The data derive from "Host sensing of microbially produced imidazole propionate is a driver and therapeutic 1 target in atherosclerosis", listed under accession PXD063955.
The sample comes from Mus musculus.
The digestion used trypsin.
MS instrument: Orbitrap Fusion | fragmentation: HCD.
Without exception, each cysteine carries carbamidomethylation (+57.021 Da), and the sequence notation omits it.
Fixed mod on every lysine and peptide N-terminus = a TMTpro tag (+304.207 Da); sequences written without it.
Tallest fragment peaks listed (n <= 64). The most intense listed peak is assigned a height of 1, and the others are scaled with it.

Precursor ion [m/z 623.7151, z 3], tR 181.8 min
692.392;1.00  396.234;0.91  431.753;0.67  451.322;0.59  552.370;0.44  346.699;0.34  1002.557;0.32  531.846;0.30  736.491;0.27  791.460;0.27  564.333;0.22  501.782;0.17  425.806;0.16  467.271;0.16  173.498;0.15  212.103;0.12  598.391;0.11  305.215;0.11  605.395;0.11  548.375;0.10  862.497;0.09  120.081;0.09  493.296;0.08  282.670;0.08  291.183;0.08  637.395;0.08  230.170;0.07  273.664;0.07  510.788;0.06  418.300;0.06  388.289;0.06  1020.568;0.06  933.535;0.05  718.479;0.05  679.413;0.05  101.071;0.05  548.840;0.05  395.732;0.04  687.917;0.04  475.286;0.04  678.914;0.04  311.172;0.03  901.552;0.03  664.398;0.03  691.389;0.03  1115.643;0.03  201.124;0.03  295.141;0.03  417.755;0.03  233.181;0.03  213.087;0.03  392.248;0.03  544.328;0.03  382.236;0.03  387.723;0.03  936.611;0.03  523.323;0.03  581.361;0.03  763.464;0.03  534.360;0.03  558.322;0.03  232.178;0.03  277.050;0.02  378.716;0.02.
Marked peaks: 451.322 is y1; 552.370 is y2; 736.491 is y4; 936.611 is y6; 392.248 is b1; 493.296 is b2; 564.333 is b3; 692.392 is b4; 791.460 is b5; 862.497 is b6; 933.535 is b7; 1020.568 is b8; 534.360 is y2-H2O; 605.395 is y3-H2O; 718.479 is y4-H2O; 475.286 is b2-H2O; 1002.557 is b8-H2O; 1115.643 is b9-H2O; 664.398 is a4; 763.464 is a5; 201.124 is internal SL; 101.071 is immonium Q; 305.215 is intact tag
Putative IDs:
  STAQVAASLLATK: 0.99
PTMs: only the fixed ones
Chemical formula: C70[13C]14H147N17[15N]4O25
Matched intensity: 47%
Bonds covered: 11 of 12
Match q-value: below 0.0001
From protein: CDKN2A-interacting protein (Cdkn2aip, Q8BI72)
Taxon: Mus musculus